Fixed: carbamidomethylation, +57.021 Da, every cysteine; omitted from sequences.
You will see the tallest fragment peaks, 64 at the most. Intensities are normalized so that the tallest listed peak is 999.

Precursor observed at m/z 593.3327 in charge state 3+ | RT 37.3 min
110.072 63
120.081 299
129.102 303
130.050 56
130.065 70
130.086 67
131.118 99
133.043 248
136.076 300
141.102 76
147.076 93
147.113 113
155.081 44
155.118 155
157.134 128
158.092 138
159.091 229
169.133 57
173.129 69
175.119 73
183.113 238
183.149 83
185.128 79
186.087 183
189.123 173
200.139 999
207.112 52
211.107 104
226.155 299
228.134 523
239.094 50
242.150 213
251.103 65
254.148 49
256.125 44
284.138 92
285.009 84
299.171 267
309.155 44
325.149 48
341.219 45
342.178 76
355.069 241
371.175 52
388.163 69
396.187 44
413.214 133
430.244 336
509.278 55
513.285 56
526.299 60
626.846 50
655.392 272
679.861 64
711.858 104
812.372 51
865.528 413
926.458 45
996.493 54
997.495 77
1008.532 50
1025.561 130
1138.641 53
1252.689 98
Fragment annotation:
147.113 → y1
430.244 → y3
655.392 → y5
865.528 → y7
1025.561 → y8
513.285 → y8++
1138.641 → y9
1252.689 → y10
626.846 → y10++
228.134 → b2
342.178 → b3
413.214 → b4
526.299 → b5
129.102 → y1-H2O
130.086 → y1-NH3
207.112 → y3-NH3++
1008.532 → y8-NH3
211.107 → b2-NH3
325.149 → b3-NH3
396.187 → b4-NH3
200.139 → a2
157.134 → int. AI-CO
158.092 → int. NA-CO
185.128 → int. AI
186.087 → int. NA
226.155 → int. PK
284.138 → int. PW
299.171 → int. LNA
341.219 → int. INL
371.175 → int. LCP
388.163 → int. NLC
133.043 → Imm-C(cam)
159.091 → Imm-W
Sequence: NLNAINLCPLPKPWK [99%]
Modifications: only the fixed ones | Elemental formula: C82H132N22O20S | Error: +3.0 ppm | Share of listed intensity explained: 65% | Cleavages seen: 10 of 14 | Protein: Fructose-bisphosphate aldolase B (ALDOB, P05062) | Residues: 283-297

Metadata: Organism(s): Homo sapiens. The sample: material: urine; clinical group: healthy; extract: protein fraction (ultrafiltration retentate, digested); fraction: fraction 6; method: LC-MS/MS, Q Exactive. Ions fragmented via HCD.